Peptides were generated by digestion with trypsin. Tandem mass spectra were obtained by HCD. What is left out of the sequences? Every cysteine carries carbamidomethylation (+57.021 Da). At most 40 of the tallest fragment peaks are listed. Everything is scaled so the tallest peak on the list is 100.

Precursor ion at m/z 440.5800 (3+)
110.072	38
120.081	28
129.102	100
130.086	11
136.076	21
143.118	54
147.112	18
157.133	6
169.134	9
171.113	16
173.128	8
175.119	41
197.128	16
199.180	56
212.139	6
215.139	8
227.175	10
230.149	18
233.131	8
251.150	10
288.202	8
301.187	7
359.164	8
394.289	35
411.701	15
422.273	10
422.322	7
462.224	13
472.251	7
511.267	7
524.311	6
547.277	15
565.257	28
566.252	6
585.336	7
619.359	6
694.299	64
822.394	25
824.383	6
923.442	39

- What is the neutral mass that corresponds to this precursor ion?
  Evaluating 3 × (m/z − 1.00728) gives 1318.718 Da.

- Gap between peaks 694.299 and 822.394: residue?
  The gap equals 128.095 and corresponds to lysine (K), which has a residue mass of 128.095.

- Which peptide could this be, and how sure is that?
  LLGITKECVMR
Confidence: strong

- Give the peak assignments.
  175.119 = y1, 565.257 = y4, 694.299 = y5, 822.394 = y6, 411.701 = y6^2+, 923.442 = y7, 462.224 = y7^2+, 547.277 = y9^2+, 227.175 = b2, 199.180 = a2

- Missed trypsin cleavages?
  Yes, 1; the enzyme did not cut after K6.

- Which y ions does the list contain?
  y1, y4, y5, y6, y7 and y9.

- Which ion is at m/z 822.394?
  The m/z 822.394 peak is y6, meaning the last 6 residues (KECVMR), charge 1+.

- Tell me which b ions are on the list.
  b2.